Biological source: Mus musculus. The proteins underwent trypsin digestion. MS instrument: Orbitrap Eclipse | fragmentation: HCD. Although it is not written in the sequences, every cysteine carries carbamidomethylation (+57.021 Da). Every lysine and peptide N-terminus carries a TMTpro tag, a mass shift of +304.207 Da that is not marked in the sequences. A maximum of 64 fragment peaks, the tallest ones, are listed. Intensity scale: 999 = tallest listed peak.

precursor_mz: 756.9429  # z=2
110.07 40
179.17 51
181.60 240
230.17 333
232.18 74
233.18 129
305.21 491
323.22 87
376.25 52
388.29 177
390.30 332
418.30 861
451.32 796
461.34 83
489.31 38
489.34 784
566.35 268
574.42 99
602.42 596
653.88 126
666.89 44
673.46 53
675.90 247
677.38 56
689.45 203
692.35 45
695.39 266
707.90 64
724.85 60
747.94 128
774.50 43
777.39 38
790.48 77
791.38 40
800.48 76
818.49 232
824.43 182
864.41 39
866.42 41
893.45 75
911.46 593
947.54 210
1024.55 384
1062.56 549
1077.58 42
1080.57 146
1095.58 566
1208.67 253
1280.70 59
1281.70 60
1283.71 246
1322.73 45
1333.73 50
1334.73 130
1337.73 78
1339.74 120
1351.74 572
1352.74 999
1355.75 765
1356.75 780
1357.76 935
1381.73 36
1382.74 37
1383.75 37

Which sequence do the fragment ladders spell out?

Precursor m/z 756.9429 at 2+ works out to 1511.871 Da neutral mass.

Reading from the C-terminal end, the y series starts at water plus a proton (19.018):
y1 451.32: +432.30 = K(+304.21)
y2 566.35: +115.03 = D
y3 695.39: +129.04 = E
y4 824.43: +129.04 = E
y5 911.46: +87.03 = S
y6 1024.55: +113.09 = L/I
y7 1095.58: +71.03 = A
Remaining mass between the last y ion and MH+: 417.30 = L/I with the terminal +304.21

b fragments, read from the N-terminus, starting with one proton (1.007):
b1 418.30: +417.29 = L/I with the terminal +304.21
b2 489.34: +71.04 = A
b3 602.42: +113.08 = L/I
b4 689.45: +87.03 = S
b5 818.49: +129.04 = E
b6 947.54: +129.05 = E
b7 1062.56: +115.02 = D
MH+ - H2O - last b ion: 432.31 = K(+304.21)

The spectrum matches LALSEEDK, whose calculated mass is 1511.869 Da. Caveat: nothing in these steps tells L from I.

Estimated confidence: 99%
Matched peaks: y1 451.32; y2 566.35; y3 695.39; y4 824.43; y5 911.46; y6 1024.55; y7 1095.58; b1 418.30; b2 489.34; b3 602.42; b4 689.45; b5 818.49; b6 947.54; b7 1062.56; y3-H2O 677.38; y5-H2O 893.45; y7-H2O 1077.58; b5-H2O 800.48; a1 390.30; a2 461.34; a3 574.42; prec-H2O++ 747.94; cleaved tag 305.21